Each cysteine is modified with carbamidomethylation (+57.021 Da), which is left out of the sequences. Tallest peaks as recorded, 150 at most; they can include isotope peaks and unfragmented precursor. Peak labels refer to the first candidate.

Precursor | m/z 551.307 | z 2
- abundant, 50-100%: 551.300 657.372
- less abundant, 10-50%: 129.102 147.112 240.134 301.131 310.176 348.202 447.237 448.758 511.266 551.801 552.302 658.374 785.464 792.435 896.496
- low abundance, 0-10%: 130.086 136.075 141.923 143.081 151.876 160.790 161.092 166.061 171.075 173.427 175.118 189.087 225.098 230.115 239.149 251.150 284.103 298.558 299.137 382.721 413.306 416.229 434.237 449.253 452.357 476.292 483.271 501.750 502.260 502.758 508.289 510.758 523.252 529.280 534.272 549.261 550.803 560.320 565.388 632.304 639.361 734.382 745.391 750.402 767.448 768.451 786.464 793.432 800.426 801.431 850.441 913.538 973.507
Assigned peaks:
147.112,y1
310.176,y2
447.237,y3
560.320,y4
657.372,y5
785.464,y6
189.087,b2
792.435,b7
129.102,y1-18
130.086,y1-17
896.496,y7-17
448.758,y7-17^2+
171.075,b2-18
299.137,b3-18
161.092,a2
230.115,int. TQ
251.150,int. LH
301.131,int. HY
348.202,int. PLH
511.266,int. PLHY
136.075,imm Y
658.374,y5 iso1
786.464,y6 iso1
793.432,b7 iso1
Plausible peptides:
1. STQKPLHYK (prob. 0.99)
Modified residues: none | Theoretical neutral mass: 1100.5978 Da | Intensity explained: 49% | Bonds covered: 7 of 8 | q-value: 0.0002 | Protein match: Peptidyl-prolyl cis-trans isomerase G (PPIG, Q13427) | Position in protein: 53-61 | Protein's organism: Homo sapiens | Neutral mass: 1100.599 Da

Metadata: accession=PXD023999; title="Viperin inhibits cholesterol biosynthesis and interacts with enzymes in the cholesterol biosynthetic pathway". Material from Homo sapiens was analysed. Recorded for this sample: strain: HEK293T; material: cells; genotype: 3x-FLAG empty vector; treatment: anti-FLAG pull-down; extract: anti-FLAG immunoprecipitation. Digestion protease: trypsin. Instrument used: Orbitrap Fusion. Fragmentation used: HCD.